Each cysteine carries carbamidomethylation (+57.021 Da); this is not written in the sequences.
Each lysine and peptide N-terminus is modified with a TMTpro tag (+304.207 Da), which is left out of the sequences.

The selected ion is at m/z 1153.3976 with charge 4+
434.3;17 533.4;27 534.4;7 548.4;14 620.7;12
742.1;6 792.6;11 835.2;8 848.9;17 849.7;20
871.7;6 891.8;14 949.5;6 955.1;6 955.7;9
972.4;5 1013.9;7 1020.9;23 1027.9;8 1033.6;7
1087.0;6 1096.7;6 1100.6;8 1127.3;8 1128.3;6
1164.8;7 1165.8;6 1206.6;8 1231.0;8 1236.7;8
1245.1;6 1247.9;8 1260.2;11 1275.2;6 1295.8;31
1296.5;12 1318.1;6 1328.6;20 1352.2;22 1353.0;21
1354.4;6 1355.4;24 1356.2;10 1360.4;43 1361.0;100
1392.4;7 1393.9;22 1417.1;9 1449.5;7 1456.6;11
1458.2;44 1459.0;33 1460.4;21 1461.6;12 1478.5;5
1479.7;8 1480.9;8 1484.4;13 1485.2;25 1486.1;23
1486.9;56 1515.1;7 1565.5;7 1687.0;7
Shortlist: {"EVPPPPKETLPDSGFSANIEDINEADLVRPLLPK": "99%"}
Chemical formula: C190[13C]21H340N44[15N]6O63
Theoretical neutral mass: 4609.5465 Da
Precursor mass error: +3.2 ppm
Share of listed intensity explained: 39%
Cleavages seen: 18 of 33
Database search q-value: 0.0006
Measured neutral mass: 4609.561 Da
Stretches of unproven order: K7-E8, P11-D12, S13-F15, S16-A17, E20-D21, N23-D26, L27-V28, P30-L32, P33-K34
Explained peaks:
434.3  b1
533.4  b2
534.4  b2 iso1
548.4  y2
620.7  y8++
742.1  b8++
792.6  b9++
835.2  y12++
848.9  b10++
871.7  y5
891.8  y13++
955.1  b12++
972.4  y24+++
1013.9  y15++
1027.9  y6
1100.6  b15++
1127.3  y17++
1206.6  y19++
1231.0  y28+++
1236.7  b18++
1295.8  y30+++
1352.2  y22++
1355.4  b32+++
1360.4  y32+++
1458.2  y24++

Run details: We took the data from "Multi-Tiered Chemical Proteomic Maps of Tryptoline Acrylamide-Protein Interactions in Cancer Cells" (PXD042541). The sample material stems from Homo sapiens. Sample details: strain: Ramos; material: cells. Digestion enzyme: trypsin. The data were collected using CID fragmentation. Fragment tolerance: 0.5 m/z.